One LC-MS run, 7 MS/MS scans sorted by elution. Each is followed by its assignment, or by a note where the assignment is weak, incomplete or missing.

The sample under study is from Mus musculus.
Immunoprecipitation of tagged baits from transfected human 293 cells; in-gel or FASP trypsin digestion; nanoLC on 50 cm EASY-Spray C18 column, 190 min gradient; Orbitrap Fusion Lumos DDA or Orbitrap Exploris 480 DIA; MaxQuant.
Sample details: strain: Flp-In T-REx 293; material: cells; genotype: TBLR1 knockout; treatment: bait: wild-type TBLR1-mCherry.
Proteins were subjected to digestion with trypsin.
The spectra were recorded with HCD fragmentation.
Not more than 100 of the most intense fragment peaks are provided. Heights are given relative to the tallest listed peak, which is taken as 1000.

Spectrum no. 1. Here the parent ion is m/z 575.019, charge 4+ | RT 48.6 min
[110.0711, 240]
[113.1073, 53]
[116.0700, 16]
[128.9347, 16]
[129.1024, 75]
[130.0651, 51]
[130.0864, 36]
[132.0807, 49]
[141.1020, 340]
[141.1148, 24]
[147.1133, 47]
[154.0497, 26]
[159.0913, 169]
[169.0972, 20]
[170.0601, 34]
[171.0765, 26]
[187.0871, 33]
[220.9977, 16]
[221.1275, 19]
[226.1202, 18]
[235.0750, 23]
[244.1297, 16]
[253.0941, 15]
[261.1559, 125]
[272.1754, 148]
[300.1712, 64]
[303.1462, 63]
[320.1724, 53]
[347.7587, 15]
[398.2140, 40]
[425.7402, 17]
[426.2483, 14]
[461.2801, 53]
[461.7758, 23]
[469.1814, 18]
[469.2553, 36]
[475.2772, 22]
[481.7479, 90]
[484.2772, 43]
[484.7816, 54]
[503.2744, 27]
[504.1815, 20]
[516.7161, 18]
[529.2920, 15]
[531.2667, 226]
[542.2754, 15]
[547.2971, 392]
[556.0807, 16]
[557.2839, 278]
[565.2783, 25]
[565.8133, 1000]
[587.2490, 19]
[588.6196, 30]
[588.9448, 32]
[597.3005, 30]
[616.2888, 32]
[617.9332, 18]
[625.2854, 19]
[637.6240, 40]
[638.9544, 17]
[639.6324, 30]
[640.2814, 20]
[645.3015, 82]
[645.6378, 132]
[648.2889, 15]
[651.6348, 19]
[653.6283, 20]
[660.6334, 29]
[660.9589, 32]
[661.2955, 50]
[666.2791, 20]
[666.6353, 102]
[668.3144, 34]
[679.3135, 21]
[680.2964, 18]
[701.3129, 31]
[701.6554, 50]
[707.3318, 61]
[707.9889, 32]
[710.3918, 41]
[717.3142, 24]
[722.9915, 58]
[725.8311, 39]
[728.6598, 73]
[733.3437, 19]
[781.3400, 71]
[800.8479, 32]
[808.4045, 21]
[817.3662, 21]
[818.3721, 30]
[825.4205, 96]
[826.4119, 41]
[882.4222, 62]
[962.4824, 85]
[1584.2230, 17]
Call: IWSM[+15.9949]K[+57.0215]QDNC[+57.0215]VHDLQAHNK - 50% or IWSM[+15.9949]KQD[+57.0215]NC[+57.0215]VHDLQAHNK - 15%
The doubt is over which residue is modified.
What each peak is for the leading candidate:
m/z 110.0711: immonium H
m/z 129.1024: y1-H2O
m/z 130.0864: y1-NH3
m/z 147.1133: y1
m/z 159.0913: immonium W
m/z 244.1297: y2-NH3
m/z 261.1559: y2
m/z 272.1754: a2
m/z 300.1712: b2
m/z 398.2140: y3
m/z 469.2553: y4
m/z 481.7479: y8(2+)
m/z 588.6196: y14(3+)
m/z 597.3005: y5
m/z 637.6240: y15(3+)
m/z 666.6353: y16(3+)
m/z 668.3144: y11(2+)
m/z 710.3918: y6
m/z 717.3142: y12-NH3(2+)
m/z 725.8311: y12(2+)
m/z 728.6598: y17(3+)
m/z 781.3400: y13-NH3(2+)
m/z 808.4045: y7-NH3
m/z 825.4205: y7
m/z 882.4222: y14(2+)
m/z 962.4824: y8

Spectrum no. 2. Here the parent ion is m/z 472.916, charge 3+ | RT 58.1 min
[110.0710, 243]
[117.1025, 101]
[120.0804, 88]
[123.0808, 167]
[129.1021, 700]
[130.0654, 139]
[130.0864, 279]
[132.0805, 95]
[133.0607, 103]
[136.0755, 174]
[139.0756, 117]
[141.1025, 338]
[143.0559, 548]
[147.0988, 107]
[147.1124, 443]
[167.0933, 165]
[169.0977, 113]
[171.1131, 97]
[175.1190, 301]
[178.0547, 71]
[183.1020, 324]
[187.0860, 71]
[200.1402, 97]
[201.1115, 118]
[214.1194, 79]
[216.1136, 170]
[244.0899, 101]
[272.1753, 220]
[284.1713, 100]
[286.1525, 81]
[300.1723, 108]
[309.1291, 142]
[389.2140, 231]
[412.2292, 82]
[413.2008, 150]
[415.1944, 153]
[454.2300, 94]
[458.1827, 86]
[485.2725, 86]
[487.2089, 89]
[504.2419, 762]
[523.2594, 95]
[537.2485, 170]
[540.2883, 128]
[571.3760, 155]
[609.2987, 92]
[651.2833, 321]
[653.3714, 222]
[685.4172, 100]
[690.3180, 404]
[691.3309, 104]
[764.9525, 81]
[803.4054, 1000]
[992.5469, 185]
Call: [+57.0215]-HNLDNLLQQHK - 60% or H[+57.0215]NLDNLLQQHK - 15%
The doubt is over which residue is modified.
What each peak is for the leading candidate:
m/z 110.0710: immonium H
m/z 129.1021: y1-H2O
m/z 130.0864: y1-NH3
m/z 147.1124: y1
m/z 167.0933: a1
m/z 284.1713: y2
m/z 309.1291: b2
m/z 412.2292: y3
m/z 523.2594: y4-NH3
m/z 540.2883: y4
m/z 651.2833: b5
m/z 653.3714: y5

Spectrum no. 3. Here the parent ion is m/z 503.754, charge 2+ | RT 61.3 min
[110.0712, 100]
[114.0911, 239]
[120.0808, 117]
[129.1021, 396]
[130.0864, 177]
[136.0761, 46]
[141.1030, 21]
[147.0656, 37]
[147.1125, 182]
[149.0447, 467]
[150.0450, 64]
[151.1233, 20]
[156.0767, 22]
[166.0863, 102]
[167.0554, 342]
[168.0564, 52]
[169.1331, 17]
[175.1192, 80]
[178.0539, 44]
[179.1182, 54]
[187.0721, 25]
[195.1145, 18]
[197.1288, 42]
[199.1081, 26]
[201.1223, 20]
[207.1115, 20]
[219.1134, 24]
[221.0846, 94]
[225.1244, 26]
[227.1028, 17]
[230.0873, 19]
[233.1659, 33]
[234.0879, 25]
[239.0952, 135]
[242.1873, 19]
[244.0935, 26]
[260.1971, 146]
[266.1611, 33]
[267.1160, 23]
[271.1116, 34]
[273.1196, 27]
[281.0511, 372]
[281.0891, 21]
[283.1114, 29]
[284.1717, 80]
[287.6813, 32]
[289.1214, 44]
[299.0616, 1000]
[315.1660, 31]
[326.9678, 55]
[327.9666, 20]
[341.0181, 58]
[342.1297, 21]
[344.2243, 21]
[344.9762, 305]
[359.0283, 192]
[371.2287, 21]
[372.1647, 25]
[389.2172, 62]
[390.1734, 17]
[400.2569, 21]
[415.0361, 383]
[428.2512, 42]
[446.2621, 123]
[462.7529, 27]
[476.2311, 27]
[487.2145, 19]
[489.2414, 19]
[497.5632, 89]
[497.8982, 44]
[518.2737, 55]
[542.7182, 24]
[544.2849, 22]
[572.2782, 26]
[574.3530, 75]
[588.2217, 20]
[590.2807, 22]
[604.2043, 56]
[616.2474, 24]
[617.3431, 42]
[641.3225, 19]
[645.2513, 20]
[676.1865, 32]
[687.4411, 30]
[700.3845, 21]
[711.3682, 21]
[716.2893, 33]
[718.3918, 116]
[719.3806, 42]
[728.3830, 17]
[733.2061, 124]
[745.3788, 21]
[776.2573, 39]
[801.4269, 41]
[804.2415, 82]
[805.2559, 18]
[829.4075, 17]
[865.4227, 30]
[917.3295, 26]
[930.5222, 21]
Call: [+42.0106]-VM[+15.9949]TVSFHK - 75%
What each peak is:
m/z 110.0712: immonium H
m/z 114.0911: a1
m/z 120.0808: immonium F
m/z 129.1021: y1-H2O
m/z 130.0864: y1-NH3
m/z 147.1125: y1
m/z 225.1244: b2-CH4SO
m/z 266.1611: y2-H2O
m/z 271.1116: b2-H2O
m/z 284.1717: y2
m/z 289.1214: b2
m/z 372.1647: b3-H2O
m/z 390.1734: b3
m/z 489.2414: b4
m/z 518.2737: y4
m/z 617.3431: y5
m/z 700.3845: y6-H2O
m/z 718.3918: y6
m/z 801.4269: y7-CH4SO
m/z 865.4227: y7

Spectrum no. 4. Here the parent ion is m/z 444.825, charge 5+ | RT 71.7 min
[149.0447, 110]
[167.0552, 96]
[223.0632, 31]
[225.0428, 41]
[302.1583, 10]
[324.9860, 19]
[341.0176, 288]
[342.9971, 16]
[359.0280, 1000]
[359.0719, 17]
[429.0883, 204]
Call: SPVPGVDPVVSHSPFDPH[+57.0215]HR - 10% or SPVPGVDPVVSHSPFDPHH[+57.0215]R - 10% or [+57.0215]-SPVPGVDPVVSHSPFDPHHR - 10%
The doubt is over which residue is modified.
What each peak is for the leading candidate:
m/z 302.1583: y4(2+)

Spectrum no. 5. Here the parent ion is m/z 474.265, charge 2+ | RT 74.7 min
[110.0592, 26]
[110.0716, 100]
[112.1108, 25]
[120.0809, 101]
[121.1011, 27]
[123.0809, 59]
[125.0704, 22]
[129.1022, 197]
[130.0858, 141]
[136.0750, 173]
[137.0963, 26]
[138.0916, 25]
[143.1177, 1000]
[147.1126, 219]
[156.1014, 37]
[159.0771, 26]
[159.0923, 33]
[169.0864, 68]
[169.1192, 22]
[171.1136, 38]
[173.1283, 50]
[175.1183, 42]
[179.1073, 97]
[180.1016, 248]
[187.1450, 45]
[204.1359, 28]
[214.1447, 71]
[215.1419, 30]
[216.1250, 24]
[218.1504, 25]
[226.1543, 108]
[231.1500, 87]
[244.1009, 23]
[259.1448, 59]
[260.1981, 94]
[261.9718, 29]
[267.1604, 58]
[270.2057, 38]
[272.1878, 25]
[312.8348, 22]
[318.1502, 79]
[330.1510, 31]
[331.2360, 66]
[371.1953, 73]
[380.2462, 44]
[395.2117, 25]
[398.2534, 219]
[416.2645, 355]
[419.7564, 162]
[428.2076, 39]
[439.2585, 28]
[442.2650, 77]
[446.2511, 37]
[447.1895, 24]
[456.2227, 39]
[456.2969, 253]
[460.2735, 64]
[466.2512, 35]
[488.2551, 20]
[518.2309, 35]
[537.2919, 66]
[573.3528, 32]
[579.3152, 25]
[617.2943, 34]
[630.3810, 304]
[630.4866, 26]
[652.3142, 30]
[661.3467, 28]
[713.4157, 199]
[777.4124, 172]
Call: [+57.0215]-LM[+15.9949]GLEALK - 90%
What each peak is:
m/z 129.1022: y1-H2O
m/z 130.0858: y1-NH3
m/z 143.1177: a1
m/z 147.1126: y1
m/z 171.1136: b1
m/z 260.1981: y2
m/z 318.1502: b2
m/z 331.2360: y3
m/z 371.1953: internal GLEA
m/z 442.2650: y4-H2O
m/z 447.1895: internal M[+15.9949]GLE
m/z 460.2735: y4
m/z 488.2551: b4
m/z 573.3528: y5
m/z 617.2943: b5
m/z 630.3810: y6
m/z 713.4157: y7-CH4SO
m/z 777.4124: y7

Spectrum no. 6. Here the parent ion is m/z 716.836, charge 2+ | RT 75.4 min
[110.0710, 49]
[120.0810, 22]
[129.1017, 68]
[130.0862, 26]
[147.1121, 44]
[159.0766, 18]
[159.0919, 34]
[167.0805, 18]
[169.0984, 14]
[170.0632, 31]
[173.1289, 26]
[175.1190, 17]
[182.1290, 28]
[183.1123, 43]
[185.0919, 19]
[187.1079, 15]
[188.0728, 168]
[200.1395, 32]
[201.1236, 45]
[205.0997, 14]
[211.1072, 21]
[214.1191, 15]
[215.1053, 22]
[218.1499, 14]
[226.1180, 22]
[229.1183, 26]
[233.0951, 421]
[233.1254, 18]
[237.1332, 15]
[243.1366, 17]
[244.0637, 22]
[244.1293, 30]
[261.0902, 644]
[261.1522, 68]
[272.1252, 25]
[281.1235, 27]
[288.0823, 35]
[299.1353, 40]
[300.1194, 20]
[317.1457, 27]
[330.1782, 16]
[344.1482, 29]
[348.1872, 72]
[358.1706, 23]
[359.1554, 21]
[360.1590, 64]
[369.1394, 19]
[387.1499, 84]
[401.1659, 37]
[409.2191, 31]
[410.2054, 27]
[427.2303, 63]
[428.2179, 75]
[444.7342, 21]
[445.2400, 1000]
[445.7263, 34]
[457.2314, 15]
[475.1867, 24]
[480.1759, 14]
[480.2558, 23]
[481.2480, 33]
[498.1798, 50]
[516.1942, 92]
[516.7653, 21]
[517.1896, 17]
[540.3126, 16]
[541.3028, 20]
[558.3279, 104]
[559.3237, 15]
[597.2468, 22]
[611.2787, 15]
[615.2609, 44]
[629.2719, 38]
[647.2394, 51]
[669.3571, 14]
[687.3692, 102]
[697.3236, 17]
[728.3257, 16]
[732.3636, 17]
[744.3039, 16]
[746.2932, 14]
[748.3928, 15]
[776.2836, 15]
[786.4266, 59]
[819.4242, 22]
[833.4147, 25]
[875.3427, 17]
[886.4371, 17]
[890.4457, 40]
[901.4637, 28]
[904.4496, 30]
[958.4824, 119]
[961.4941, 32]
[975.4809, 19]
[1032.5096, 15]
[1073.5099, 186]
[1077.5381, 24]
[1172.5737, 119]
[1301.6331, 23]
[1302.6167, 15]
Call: MEVDGDVEIPSNK - 99%
What each peak is:
m/z 129.1017: y1-H2O
m/z 130.0862: y1-NH3
m/z 147.1121: y1
m/z 167.0805: internal PS-H2O
m/z 185.0919: internal PS
m/z 201.1236: internal EV-CO
m/z 211.1072: internal EV-H2O
m/z 229.1183: internal EV
m/z 233.0951: a2
m/z 244.1293: y2-NH3
m/z 261.0902: b2
m/z 261.1522: y2
m/z 272.1252: internal VDG
m/z 281.1235: internal PSN-H2O
m/z 288.0823: internal DGD
m/z 299.1353: internal PSN
m/z 330.1782: y3-H2O
m/z 348.1872: y3
m/z 360.1590: b3
m/z 387.1499: internal VDGD
m/z 401.1659: internal EVDG
m/z 427.2303: y4-H2O
m/z 428.2179: y4-NH3
m/z 445.2400: y4
m/z 457.2314: internal DVEI
m/z 475.1867: b4
m/z 540.3126: y5-H2O
m/z 541.3028: y5-NH3
m/z 558.3279: y5
m/z 647.2394: b6
m/z 669.3571: y6-H2O
m/z 687.3692: y6
m/z 746.2932: b7
m/z 786.4266: y7
m/z 875.3427: b8
m/z 901.4637: y8
m/z 958.4824: y9
m/z 1073.5099: y10
m/z 1172.5737: y11
m/z 1301.6331: y12

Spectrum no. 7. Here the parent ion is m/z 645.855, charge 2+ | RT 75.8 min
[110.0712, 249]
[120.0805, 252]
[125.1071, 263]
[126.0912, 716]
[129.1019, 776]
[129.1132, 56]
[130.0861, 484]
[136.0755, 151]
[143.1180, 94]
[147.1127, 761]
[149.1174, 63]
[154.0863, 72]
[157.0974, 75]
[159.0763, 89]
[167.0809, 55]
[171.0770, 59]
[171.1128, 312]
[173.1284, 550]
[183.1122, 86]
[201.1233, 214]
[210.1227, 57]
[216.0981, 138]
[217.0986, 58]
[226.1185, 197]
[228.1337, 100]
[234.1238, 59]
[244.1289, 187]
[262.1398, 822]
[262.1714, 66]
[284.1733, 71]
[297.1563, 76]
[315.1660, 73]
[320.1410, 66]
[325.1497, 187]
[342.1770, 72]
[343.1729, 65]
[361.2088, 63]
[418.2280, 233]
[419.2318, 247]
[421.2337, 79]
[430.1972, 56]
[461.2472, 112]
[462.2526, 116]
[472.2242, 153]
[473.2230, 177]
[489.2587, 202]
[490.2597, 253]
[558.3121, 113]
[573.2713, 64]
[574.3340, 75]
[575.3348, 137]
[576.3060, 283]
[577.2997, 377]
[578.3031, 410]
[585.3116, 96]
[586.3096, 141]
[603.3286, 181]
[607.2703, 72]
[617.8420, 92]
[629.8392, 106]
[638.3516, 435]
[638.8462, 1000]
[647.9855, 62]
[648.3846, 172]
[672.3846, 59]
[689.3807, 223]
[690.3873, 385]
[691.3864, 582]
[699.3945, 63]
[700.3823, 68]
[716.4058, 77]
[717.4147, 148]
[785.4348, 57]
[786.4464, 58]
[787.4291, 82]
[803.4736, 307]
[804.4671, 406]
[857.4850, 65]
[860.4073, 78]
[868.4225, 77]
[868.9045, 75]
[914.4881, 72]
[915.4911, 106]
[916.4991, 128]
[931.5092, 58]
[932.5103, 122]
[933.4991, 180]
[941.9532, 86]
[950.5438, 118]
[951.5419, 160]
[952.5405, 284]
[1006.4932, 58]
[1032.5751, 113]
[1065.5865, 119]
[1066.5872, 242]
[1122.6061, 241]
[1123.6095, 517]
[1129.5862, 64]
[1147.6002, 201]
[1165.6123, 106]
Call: [+42.0106]-KGNFILSAGVDK - 90%
What each peak is:
m/z 120.0805: immonium F
m/z 129.1019: y1-H2O
m/z 130.0861: y1-NH3
m/z 143.1180: a1
m/z 147.1127: y1
m/z 171.1128: b1
m/z 210.1227: b2-H2O
m/z 216.0981: internal SAG
m/z 228.1337: b2
m/z 244.1289: y2-H2O
m/z 262.1398: y2
m/z 315.1660: internal SAGV
m/z 325.1497: b3-NH3
m/z 342.1770: b3
m/z 361.2088: y3
m/z 418.2280: y4
m/z 472.2242: b4-NH3
m/z 576.3060: y6
m/z 689.3807: y7
m/z 932.5103: y9-NH3